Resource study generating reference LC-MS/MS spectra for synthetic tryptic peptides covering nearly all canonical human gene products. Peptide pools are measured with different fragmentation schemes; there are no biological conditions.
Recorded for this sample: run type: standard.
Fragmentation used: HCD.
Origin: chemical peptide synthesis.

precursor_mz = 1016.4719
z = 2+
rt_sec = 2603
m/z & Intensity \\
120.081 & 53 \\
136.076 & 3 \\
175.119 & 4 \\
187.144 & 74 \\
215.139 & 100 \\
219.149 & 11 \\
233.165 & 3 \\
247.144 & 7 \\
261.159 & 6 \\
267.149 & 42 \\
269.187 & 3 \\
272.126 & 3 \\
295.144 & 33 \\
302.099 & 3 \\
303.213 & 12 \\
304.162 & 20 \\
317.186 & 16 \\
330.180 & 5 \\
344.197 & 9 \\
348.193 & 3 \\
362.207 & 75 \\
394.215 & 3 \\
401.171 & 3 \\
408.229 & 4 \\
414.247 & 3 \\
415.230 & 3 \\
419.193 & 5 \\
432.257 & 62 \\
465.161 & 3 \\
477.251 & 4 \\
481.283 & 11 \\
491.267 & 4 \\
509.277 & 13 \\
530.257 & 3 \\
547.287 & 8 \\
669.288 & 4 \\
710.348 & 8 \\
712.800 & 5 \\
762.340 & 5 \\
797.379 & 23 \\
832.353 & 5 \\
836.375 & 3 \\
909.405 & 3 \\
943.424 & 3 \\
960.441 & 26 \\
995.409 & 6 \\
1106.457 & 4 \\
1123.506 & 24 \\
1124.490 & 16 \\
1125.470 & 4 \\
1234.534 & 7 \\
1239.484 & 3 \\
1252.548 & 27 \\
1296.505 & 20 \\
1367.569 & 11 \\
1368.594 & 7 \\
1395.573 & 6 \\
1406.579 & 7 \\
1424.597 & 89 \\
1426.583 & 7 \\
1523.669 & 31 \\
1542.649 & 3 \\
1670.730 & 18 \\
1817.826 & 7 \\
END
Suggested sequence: TLFFVGDEYYSYDERK
Assignment confidence: 99%
Mods: none | Theoretical neutral mass: 2030.9262 Da | Error: +1.5 ppm | Explained intensity: 85% | Order taken from the database: T1-L2
Matched peaks: 120.081 (immonium F) | 136.076 (immonium Y) | 187.144 (a2) | 215.139 (b2) | 219.149 (internal FV-CO) | 233.165 (internal LF-CO) | 247.144 (internal FV) | 261.159 (internal LF) | 267.149 (internal FF-CO) | 272.126 (internal VGD) | 295.144 (internal FF) | 302.099 (internal GDE) | 303.213 (y2) | 344.197 (b3-H2O) | 362.207 (b3) | 394.215 (internal FFV) | 408.229 (internal LFF) | 414.247 (y3-H2O) | 415.230 (y3-NH3) | 419.193 (internal FVGD) | 432.257 (y3) | 465.161 (internal GDEY) | 481.283 (a4) | 491.267 (b4-H2O) | 509.277 (b4) | 530.257 (y4-NH3) | 547.287 (y4) | 710.348 (y5) | 712.800 (y11 2+) | 762.340 (y12 2+) | 797.379 (y6) | 909.405 (y14 2+) | 943.424 (b15 2+) | 960.441 (y7) | 1123.506 (y8) | 1234.534 (y9-H2O) | 1252.548 (y9) | 1367.569 (y10) | 1406.579 (y11-H2O) | 1424.597 (y11) | 1523.669 (y12) | 1670.730 (y13)